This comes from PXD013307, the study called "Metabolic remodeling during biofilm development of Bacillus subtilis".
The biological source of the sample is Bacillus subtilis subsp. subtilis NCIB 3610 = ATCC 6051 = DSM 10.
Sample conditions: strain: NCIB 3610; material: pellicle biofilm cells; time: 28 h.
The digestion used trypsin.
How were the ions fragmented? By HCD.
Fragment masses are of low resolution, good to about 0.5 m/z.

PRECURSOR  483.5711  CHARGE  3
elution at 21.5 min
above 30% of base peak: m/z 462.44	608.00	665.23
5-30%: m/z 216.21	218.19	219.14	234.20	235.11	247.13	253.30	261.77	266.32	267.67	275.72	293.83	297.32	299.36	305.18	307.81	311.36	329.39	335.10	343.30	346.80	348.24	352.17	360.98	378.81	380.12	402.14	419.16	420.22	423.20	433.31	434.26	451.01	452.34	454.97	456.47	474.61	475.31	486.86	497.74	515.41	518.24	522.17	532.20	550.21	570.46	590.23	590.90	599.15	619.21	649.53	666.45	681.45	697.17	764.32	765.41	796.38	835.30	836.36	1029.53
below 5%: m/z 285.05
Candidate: SM(+15.99)GQGHAVFVNASK
Assignment confidence: confident
Mods: oxidation on M2
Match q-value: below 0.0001
Source protein: High-affinity zinc uptake system protein ZnuA (znuA, O34966)
Protein positions: 106-119
Order taken from the database: G3-Q4, S13-K14
Fragment annotation:
- 234.20: y2
- 305.18: y3
- 419.16: y4
- 518.24: y5
- 665.23: y6
- 764.32: y7
- 835.30: y8
- 486.86: y9^2
- 1029.53: y10
- 515.41: y10^2
- 608.00: y12^2
- 681.45: y13^2
- 307.81: b6^2
- 343.30: b7^2
- 216.21: y2-H2O
- 765.41: y7+i
- 836.36: y8+i